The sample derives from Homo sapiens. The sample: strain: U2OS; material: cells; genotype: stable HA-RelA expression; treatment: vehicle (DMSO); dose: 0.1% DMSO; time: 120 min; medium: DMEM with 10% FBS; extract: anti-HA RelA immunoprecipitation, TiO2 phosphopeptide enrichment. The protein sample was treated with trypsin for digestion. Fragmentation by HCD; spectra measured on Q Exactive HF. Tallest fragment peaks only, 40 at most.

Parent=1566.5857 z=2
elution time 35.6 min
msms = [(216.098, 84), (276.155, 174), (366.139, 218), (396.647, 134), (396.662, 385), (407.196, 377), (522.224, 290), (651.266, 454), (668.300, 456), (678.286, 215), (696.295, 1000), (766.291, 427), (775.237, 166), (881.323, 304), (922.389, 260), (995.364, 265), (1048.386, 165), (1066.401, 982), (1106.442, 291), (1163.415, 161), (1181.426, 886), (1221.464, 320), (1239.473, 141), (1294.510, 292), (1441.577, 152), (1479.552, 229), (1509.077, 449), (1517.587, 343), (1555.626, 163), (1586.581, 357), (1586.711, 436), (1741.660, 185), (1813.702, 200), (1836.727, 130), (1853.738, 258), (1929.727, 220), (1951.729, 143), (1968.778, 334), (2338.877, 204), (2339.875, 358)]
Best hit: SQLDDHPES[Phospho]DDEENFIDANDDEDMEK
Estimated probability: 90%
Calculated monoisotopic mass: 3131.1347 Da
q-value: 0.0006
From protein: CCAAT/enhancer-binding protein zeta (CEBPZ, Q03701)
Taxon: Homo sapiens
Measured neutral mass: 3131.157 Da
Explained peaks: {"b2": 216.098, "y2": 276.155, "y3": 407.196, "y4": 522.224, "y5": 651.266, "a6": 668.300, "b6-H2O": 678.286, "b6": 696.295, "y6": 766.291, "y7": 881.323, "b8": 922.389, "y8": 995.364, "y9-H2O": 1048.386, "y9": 1066.401, "b10-H3PO4": 1106.442, "y10-H2O": 1163.415, "y10": 1181.426, "b11-H3PO4": 1221.464, "y11": 1294.510, "y12": 1441.577, "b13-H3PO4": 1479.552, "precursor-H3PO4^2+": 1517.587, "y13": 1555.626, "y15": 1813.702, "b16-H3PO4": 1853.738, "b16": 1951.729, "b17-H3PO4": 1968.778, "y20-H3PO4": 2338.877, "y20-H3PO4 isotope": 2339.875}